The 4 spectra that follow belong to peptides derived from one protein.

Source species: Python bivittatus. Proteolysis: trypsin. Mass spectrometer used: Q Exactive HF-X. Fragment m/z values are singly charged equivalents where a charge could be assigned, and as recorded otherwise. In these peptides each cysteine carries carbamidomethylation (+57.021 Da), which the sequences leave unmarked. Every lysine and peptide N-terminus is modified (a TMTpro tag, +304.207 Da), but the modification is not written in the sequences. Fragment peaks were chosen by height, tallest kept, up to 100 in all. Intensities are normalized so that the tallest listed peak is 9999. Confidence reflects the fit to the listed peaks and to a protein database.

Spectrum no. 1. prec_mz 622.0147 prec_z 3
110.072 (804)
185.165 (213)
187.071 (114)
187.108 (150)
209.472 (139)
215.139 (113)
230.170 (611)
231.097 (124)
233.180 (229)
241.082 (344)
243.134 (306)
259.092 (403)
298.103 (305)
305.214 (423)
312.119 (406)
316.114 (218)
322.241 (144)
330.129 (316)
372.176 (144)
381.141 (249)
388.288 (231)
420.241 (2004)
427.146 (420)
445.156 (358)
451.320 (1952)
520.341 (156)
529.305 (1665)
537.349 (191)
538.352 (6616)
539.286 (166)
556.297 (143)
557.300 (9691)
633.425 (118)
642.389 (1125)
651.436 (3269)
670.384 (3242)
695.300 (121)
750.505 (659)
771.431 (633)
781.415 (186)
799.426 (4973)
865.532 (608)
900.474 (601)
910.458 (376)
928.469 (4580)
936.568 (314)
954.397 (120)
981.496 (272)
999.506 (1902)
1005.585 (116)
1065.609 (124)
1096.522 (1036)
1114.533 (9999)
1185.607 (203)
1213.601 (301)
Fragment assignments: 1114.533 -> b7, 557.300 -> b2, 538.352 -> y2, 799.426 -> b4, 928.469 -> b5, 651.436 -> y3, 670.384 -> b3, 420.241 -> b1, 451.320 -> y1, 999.506 -> b6, 529.305 -> a2, 642.389 -> a3, 1096.522 -> b7-H2O, 110.072 -> imm(H), 750.505 -> y4, 771.431 -> a4, 865.532 -> y5, 900.474 -> a5, 305.214 -> whole tag, 312.119 -> EEA-H2O internal, 259.092 -> EE internal, 910.458 -> b5-H2O, 445.156 -> EEAD internal, 241.082 -> EE-H2O internal, 330.129 -> EEA internal, 936.568 -> y6, 243.134 -> IE internal, 298.103 -> EAD-H2O internal, 1213.601 -> b8, 981.496 -> b6-H2O, 316.114 -> EAD internal, 1185.607 -> a8, 781.415 -> b4-H2O, 539.286 -> b2-H2O, 520.341 -> y2-H2O, 372.176 -> IEE internal, 231.097 -> EE-CO internal, 1065.609 -> y7, 633.425 -> y3-H2O, 187.071 -> AD internal, 215.139 -> IE-CO internal
Putative peptide: DHIEEADVISK - 0.99

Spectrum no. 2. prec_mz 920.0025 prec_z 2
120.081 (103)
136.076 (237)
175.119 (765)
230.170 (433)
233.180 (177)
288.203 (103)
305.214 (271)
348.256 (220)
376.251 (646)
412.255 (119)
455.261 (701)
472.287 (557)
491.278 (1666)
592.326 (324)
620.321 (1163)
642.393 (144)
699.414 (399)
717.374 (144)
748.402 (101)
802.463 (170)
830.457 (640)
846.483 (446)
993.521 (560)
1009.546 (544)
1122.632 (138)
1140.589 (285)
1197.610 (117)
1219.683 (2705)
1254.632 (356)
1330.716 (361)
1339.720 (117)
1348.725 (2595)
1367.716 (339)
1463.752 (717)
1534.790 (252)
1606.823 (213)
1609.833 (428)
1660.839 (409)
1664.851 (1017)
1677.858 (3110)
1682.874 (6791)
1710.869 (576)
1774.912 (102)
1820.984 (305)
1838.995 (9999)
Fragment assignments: 1838.995 -> prec, 1219.683 -> y11, 1348.725 -> y12, 491.278 -> b2, 620.321 -> b3, 175.119 -> y1, 1463.752 -> y13, 455.261 -> y4-NH3, 376.251 -> b1, 830.457 -> b5, 993.521 -> b6, 472.287 -> y4, 1009.546 -> y9, 846.483 -> y8, 699.414 -> y7, 1330.716 -> y12-H2O, 1254.632 -> b9, 1367.716 -> b10, 592.326 -> a3, 1140.589 -> b7, 305.214 -> whole tag, 136.076 -> imm(Y), 348.256 -> a1, 802.463 -> a5, 717.374 -> b4, 642.393 -> y6, 1122.632 -> y10, 1339.720 -> a10, 1197.610 -> b8, 120.081 -> imm(F), 288.203 -> y2
Putative peptide: ADEPIYFGGLPSLR - 0.99

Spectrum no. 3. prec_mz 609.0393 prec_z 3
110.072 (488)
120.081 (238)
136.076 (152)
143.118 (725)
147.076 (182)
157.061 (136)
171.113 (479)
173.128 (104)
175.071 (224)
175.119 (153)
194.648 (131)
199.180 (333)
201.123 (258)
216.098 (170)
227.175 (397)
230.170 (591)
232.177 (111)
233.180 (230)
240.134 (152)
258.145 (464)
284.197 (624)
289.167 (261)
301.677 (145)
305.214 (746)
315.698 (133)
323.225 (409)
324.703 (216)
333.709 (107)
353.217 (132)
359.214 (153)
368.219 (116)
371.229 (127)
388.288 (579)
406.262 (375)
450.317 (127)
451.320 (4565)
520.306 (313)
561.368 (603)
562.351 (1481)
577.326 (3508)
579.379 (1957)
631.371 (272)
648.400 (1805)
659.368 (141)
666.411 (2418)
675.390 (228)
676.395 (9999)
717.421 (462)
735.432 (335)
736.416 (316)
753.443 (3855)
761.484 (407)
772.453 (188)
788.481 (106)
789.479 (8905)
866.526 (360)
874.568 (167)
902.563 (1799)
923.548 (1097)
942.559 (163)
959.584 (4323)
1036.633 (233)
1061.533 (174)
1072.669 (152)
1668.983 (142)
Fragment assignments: 676.395 -> b4, 789.479 -> b5, 451.320 -> y1, 959.584 -> b7, 753.443 -> y4, 577.326 -> b3, 666.411 -> y3, 579.379 -> y2, 648.400 -> y3-H2O, 902.563 -> b6, 562.351 -> y2-NH3, 923.548 -> y6, 305.214 -> whole tag, 143.118 -> LG-CO internal, 284.197 -> LLG internal, 561.368 -> y2-H2O, 171.113 -> LG internal, 258.145 -> GIS internal, 761.484 -> a5, 227.175 -> LL internal, 406.262 -> b1, 866.526 -> y5, 735.432 -> y4-H2O, 199.180 -> LL-CO internal, 736.416 -> y4-NH3, 520.306 -> b2, 201.123 -> IS internal, 1036.633 -> y7, 175.071 -> SS internal, 324.703 -> y3-H2O^2, 772.453 -> b5-NH3, 147.076 -> SS-CO internal, 216.098 -> SQ internal, 874.568 -> a6, 942.559 -> b7-NH3, 1072.669 -> b8, 240.134 -> GIS-H2O internal, 659.368 -> b4-NH3, 157.061 -> SS-H2O internal, 371.229 -> LGIS internal, 368.219 -> y4-H2O^2, 333.709 -> y3^2, 173.128 -> IS-CO internal
Putative peptide: TNGVLLGISSQK - 0.99

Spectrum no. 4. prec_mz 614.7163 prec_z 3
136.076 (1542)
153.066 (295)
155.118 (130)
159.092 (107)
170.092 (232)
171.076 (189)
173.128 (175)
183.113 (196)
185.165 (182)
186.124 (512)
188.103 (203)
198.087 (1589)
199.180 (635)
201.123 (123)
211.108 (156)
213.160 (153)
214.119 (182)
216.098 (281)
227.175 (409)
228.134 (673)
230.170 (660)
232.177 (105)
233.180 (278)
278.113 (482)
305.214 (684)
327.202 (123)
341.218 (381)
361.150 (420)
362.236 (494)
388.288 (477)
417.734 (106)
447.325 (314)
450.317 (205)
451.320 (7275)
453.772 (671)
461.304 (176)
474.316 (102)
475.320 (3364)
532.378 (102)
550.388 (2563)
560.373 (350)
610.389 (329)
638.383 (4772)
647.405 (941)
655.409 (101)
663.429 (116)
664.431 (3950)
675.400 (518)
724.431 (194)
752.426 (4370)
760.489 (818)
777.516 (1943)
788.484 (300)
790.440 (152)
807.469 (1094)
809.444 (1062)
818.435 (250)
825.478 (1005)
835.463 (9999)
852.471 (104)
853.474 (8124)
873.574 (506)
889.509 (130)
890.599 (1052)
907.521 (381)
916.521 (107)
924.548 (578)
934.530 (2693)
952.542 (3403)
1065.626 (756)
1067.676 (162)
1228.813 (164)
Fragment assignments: 835.463 -> b5-H2O, 853.474 -> b5, 451.320 -> y1, 638.383 -> b3, 752.426 -> b4, 664.431 -> y3, 952.542 -> b6, 475.320 -> b2, 934.530 -> b6-H2O, 550.388 -> y2, 777.516 -> y4, 198.087 -> NT-H2O internal, 136.076 -> imm(Y), 890.599 -> y5, 825.478 -> a5, 647.405 -> y3-NH3, 760.489 -> y4-NH3, 1065.626 -> b7, 305.214 -> whole tag, 228.134 -> LN internal, 199.180 -> IL-CO internal, 924.548 -> a6, 186.124 -> NV-CO internal, 873.574 -> y5-NH3, 362.236 -> b1, 278.113 -> YN internal, 227.175 -> IL internal, 341.218 -> ILN internal, 610.389 -> a3, 447.325 -> a2, 216.098 -> NT internal, 188.103 -> NT-CO internal, 183.113 -> TV-H2O internal, 724.431 -> a4, 185.165 -> VI-CO internal, 214.119 -> NV internal, 173.128 -> TV-CO internal, 213.160 -> VI internal, 327.202 -> LNV internal, 201.123 -> TV internal, 532.378 -> y2-H2O
Putative peptide: GLYNTVILNVK - 0.99

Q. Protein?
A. Laminin subunit alpha-2 (LAMA2, A0A9F5ICV6).